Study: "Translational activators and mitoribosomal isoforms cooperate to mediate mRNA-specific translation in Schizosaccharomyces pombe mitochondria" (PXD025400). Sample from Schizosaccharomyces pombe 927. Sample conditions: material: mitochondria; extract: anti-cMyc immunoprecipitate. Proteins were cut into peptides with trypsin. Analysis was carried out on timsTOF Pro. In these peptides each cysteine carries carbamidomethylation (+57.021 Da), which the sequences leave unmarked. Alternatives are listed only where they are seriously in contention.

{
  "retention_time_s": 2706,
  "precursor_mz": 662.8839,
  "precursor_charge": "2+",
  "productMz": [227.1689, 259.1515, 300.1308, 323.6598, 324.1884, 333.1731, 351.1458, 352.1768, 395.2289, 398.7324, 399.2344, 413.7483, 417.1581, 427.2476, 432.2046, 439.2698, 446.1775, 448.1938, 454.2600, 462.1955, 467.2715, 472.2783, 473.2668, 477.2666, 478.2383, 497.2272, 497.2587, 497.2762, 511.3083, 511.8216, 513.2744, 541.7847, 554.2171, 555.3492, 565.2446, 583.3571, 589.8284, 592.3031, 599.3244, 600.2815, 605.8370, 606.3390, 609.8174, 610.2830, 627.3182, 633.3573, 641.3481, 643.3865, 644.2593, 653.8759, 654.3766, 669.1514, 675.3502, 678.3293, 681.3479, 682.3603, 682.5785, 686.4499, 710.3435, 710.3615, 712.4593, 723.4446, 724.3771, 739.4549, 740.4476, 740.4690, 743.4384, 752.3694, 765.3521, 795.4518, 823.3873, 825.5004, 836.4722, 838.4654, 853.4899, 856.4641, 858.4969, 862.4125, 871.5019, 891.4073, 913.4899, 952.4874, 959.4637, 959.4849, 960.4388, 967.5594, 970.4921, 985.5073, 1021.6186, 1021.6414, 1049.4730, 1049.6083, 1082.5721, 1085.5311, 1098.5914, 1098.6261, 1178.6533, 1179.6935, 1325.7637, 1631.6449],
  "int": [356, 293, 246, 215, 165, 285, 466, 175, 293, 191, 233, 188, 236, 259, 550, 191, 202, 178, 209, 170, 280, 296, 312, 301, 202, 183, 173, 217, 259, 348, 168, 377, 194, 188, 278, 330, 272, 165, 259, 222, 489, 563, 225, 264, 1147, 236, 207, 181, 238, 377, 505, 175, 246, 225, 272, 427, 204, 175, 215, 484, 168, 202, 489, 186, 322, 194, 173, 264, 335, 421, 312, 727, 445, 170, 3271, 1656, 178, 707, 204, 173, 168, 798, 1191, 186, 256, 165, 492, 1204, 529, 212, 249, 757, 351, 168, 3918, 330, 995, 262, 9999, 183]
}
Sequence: LILENRNPVEK [high]
Chemical formula: C58H101N17O18 | Calculated monoisotopic mass: 1323.7510 Da | Precursor error: +1.7 ppm | Backbone bonds with an ion: 8 of 10 | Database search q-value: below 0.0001 | Protein match: NADPH-dependent 1-acyldihydroxyacetone phosphate reductase (ayr1, Q09851) | Position in protein: 210-220 | Protein's organism: Schizosaccharomyces pombe | Precursor neutral mass: 1323.753 Da | Stretches of unproven order: N5-R6, P8-V9
Fragment matches:
ion	m/z
b7(2+)	427.2476
y4-H2O	454.2600
int RNPV	467.2715
y4	472.2783
int LENR	513.2744
b10(2+)	589.8284
y10(2+)	606.3390
prec-H2O(2+)	653.8759
prec-NH3(2+)	654.3766
b6	739.4549
a7	825.5004
b7-NH3	836.4722
b7	853.4899
y7	856.4641
y8	985.5073
a9	1021.6186
b9	1049.6083
y9	1098.5914
b10	1178.6533
Likely interfering peptide: SNYPPSLCTER [z=2] - b4 462.1955, y5 678.3293, y6 765.3521, y7 862.4125, y8 959.4637